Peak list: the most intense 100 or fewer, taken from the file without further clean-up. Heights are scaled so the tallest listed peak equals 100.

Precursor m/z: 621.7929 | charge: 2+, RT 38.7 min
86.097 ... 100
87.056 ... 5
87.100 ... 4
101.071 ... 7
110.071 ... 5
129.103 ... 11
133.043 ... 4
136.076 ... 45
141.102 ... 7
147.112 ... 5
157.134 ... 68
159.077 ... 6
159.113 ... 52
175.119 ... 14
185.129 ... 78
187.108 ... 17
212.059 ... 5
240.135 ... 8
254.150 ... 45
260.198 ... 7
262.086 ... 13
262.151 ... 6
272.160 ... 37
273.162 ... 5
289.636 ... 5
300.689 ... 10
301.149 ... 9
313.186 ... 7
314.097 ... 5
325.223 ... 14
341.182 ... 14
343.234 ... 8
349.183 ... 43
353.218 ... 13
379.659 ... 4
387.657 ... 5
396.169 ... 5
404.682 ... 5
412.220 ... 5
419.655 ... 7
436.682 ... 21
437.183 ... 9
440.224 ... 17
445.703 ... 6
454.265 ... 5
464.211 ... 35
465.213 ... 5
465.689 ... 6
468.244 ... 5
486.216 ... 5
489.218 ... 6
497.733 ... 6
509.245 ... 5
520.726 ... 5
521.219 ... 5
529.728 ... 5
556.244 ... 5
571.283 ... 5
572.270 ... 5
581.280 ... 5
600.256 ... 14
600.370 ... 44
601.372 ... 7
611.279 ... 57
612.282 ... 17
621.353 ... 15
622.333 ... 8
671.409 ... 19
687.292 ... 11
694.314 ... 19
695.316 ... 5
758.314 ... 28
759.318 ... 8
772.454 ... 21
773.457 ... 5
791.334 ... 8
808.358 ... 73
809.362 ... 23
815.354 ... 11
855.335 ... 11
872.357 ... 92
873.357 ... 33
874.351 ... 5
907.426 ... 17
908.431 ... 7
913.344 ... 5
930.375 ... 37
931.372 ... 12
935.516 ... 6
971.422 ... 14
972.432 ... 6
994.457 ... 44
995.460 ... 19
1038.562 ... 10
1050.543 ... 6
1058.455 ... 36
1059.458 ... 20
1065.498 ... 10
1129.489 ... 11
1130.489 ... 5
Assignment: LASVNM(+15.99)FN(+0.98)SSR [almost certain]
Mods: oxidation on M6 and deamidation on N8
Calculated monoisotopic mass: 1241.5710 Da
Bonds covered: 10 of 10
Protein match: Glutathione hydrolase (Ggt1, G3HY25)
Protein positions: 112-122
Organism: Cricetulus griseus
Observed mass: 1241.571 Da
Stretches of unproven order: none
What each peak is:
* 175.119 = y1+
* 262.151 = y2+
* 349.183 = y3+
* 464.211 = y4+
* 611.279 = y5+
* 758.314 = y6+
* 379.659 = y6++
* 872.357 = y7+
* 436.682 = y7++
* 971.422 = y8+
* 486.216 = y8++
* 1058.455 = y9+
* 529.728 = y9++
* 1129.489 = y10+
* 185.129 = b2+
* 272.160 = b3+
* 694.314 = y6-CH4SO+
* 808.358 = y7-CH4SO+
* 855.335 = y7-NH3+
* 404.682 = y7-CH4SO++
* 907.426 = y8-CH4SO+
* 994.457 = y9-CH4SO+
* 497.733 = y9-CH4SO++
* 520.726 = y9-H2O++
* 521.219 = y9-NH3++
* 1065.498 = y10-CH4SO+
* 556.244 = y10-H2O++
* 254.150 = b3-H2O+
* 353.218 = b4-H2O+
* 468.244 = b5-NH3+
* 157.134 = a2+
* 159.077 = internal AS
* 159.113 = internal SV-CO
* 187.108 = internal SV
* 262.086 = internal NM(+15.99)
* 301.149 = internal SVN
* 86.097 = imm. L/I
* 87.056 = imm. N
* 87.100 = imm. L/I isotope
* 273.162 = b3+ isotope
* 437.183 = y7++ isotope
* 465.213 = y4+ isotope
* 612.282 = y5+ isotope
* 695.316 = y6-CH4SO+ isotope
* 759.318 = y6+ isotope
* 809.362 = y7-CH4SO+ isotope
* 873.357 = y7+ isotope
* 908.431 = y8-CH4SO+ isotope
* 972.432 = y8+ isotope
* 995.460 = y9-CH4SO+ isotope
* 1059.458 = y9+ isotope
* 1130.489 = y10+ isotope

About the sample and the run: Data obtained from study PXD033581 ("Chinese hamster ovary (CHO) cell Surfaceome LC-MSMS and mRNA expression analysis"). Organism(s): Cricetulus griseus. Sample conditions: strain: CHO cells; material: cells; extract: cell surface capture N-glycopeptides (biotin hydrazide, streptavidin, PNGaseF release). The protein sample was treated with trypsin for digestion. MS used: Q Exactive HF-X.